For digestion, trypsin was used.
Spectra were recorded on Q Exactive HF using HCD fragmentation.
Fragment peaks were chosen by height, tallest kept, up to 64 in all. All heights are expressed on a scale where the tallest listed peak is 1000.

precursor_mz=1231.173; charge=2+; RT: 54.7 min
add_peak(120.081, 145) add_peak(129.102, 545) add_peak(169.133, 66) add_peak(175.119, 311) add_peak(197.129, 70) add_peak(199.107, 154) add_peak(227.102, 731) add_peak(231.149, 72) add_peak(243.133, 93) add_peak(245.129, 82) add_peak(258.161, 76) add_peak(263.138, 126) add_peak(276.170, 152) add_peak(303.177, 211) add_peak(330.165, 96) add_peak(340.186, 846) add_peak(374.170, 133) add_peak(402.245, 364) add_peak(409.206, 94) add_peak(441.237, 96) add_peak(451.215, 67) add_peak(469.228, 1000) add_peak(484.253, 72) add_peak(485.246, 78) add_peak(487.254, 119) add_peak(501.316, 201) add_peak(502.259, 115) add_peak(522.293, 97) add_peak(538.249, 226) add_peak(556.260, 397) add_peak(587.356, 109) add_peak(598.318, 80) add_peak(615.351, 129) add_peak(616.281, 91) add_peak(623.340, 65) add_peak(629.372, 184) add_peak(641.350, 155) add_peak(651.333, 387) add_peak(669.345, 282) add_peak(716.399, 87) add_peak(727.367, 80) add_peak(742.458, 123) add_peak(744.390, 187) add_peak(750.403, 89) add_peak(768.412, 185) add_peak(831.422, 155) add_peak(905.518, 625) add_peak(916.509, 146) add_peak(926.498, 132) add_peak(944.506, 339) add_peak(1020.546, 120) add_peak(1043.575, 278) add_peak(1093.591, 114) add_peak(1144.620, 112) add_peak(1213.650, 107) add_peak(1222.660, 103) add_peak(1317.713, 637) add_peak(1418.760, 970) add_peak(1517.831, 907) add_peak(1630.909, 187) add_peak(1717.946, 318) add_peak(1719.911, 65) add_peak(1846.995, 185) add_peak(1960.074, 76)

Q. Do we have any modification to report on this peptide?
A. The answer is no.

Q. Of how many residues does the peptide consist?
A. Number of residues: 21.

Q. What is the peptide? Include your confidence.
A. KFPELESIVTSPLDYLQVVQR (very high)

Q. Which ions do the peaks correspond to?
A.
- imm(F), 120.081
- y1, 175.119
- internal PE-CO, 199.107
- internal PE, 227.102
- internal EL, 243.133
- internal FP, 245.129
- b2-H2O, 258.161
- b2, 276.170
- y2, 303.177
- internal LES, 330.165
- internal PEL, 340.186
- internal FPE, 374.170
- y3, 402.245
- internal PELE, 469.228
- b4-H2O, 484.253
- internal FPEL, 487.254
- y4, 501.316
- b4, 502.259
- internal PELES, 556.260
- a5, 587.356
- b5-NH3, 598.318
- b5, 615.351
- y5, 629.372
- internal PELESI, 669.345
- a6, 716.399
- b6-NH3, 727.367
- y6, 742.458
- b6, 744.390
- b7, 831.422
- y7, 905.518
- a8, 916.509
- b8-H2O, 926.498
- b8, 944.506
- y8, 1020.546
- b9, 1043.575
- y19²⁺, 1093.591
- b10, 1144.620
- b11-H2O, 1213.650
- precursor-NH3²⁺, 1222.660
- y11, 1317.713
- y12, 1418.760
- y13, 1517.831
- y14, 1630.909
- y15, 1717.946
- y16, 1846.995
- y17, 1960.074

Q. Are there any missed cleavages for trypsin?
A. Yes, 1: after K1.